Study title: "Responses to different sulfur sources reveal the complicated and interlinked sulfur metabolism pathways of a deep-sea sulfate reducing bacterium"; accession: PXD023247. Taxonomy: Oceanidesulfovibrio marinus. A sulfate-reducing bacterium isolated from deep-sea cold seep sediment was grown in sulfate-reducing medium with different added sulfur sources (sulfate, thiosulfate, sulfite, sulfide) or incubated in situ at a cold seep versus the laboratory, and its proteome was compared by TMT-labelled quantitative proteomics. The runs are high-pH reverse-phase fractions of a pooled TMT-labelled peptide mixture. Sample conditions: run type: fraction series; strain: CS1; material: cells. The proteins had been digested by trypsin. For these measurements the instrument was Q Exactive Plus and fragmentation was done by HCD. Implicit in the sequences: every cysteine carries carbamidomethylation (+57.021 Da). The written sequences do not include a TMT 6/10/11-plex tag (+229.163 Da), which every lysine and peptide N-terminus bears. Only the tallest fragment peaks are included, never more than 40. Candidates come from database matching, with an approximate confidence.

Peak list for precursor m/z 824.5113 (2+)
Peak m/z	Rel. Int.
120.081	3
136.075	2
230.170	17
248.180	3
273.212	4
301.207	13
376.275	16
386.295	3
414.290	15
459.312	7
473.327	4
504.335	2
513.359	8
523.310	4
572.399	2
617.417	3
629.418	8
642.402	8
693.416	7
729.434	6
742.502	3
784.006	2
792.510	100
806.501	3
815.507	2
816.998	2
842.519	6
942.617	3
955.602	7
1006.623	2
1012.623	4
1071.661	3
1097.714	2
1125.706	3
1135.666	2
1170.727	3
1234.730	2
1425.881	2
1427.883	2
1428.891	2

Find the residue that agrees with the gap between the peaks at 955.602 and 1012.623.
Observed 57.021, residue mass 57.021, matched to glycine (G).

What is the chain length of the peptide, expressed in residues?
Length: 11 residues.

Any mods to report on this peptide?
Yes, specifically oxidation on M10.

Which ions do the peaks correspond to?
y1+ = 376.275, y2+ = 523.310, y4+ = 693.416, y5+ = 806.501, y7+ = 1006.623, y8+ = 1135.666, y9+ = 1234.730, b1+ = 301.207, b2+ = 414.290, b3+ = 513.359, b4+ = 642.402, b5+ = 729.434, b6+ = 842.519, b7+ = 955.602, b8+ = 1012.623, b9+ = 1125.706, y2-CH4SO+ = 459.312, y3-CH4SO+ = 572.399, y4-CH4SO+ = 629.418, y5-CH4SO+ = 742.502, y7-CH4SO+ = 942.617, y8-CH4SO+ = 1071.661, y9-CH4SO+ = 1170.727, a1+ = 273.212, a2+ = 386.295, a9+ = 1097.714, precursor-CH4SO++ = 792.510, precursor-H2O++ = 815.507, tag ion = 230.170

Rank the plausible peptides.
AIVESLLGIM[+15.9949]K - high, 99%

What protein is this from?
Integration host factor subunit alpha (DQK91_03770, A0A6P1ZKF7), residues 28 to 38.

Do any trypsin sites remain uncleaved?
No site was missed.